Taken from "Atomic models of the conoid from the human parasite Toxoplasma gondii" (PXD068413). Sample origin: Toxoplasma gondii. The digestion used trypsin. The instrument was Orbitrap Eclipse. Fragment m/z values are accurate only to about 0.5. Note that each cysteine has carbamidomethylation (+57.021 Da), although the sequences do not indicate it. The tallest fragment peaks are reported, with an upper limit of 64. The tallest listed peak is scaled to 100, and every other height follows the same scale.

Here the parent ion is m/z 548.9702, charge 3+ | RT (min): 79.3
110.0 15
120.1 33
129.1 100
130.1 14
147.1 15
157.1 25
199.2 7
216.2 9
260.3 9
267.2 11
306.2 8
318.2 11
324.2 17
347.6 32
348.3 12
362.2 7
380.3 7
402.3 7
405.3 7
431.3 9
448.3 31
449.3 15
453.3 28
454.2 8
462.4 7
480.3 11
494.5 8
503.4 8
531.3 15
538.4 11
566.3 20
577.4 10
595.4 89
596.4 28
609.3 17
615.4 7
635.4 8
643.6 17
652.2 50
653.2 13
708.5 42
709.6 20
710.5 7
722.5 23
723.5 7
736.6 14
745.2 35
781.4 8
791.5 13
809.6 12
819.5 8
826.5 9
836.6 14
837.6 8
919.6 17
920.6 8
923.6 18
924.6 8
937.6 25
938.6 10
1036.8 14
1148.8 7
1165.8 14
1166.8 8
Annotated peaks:
110.0 → H immonium
120.1 → F immonium
129.1 → a2 or y1-H2O
147.1 → y1
157.1 → b2
216.2 → a3
260.3 → y2
405.3 → b8++
431.3 → y4-NH3
448.3 → y4
453.3 → y8-H2O++
480.3 → b5
577.4 → y5-H2O
595.4 → y5
596.4 → y5 isotope
609.3 → b6
652.2 → y11++
708.5 → y6
709.6 → y6 isotope
722.5 → b7
723.5 → b7 isotope
745.2 → y13++
791.5 → b8-H2O
809.6 → b8
819.5 → y7-NH3
836.6 → y7
837.6 → y7 isotope
919.6 → b9-H2O
920.6 → b9-H2O isotope
923.6 → y8
924.6 → y8 isotope
937.6 → b9
938.6 → b9 isotope
1036.8 → y9
1148.8 → y10-NH3
1165.8 → y10
1166.8 → y10 isotope
First choice: GVSVHEISQIFTSIK - almost certain, 99%
Modifications: none
Formula: C74H121N19O23
Calculated mass: 1643.8883 Da
Mass error: +0.3 ppm
Explained intensity: 72%
Cleavages seen: 11 of 14
Organism: Toxoplasma gondii
Observed mass: 1643.889 Da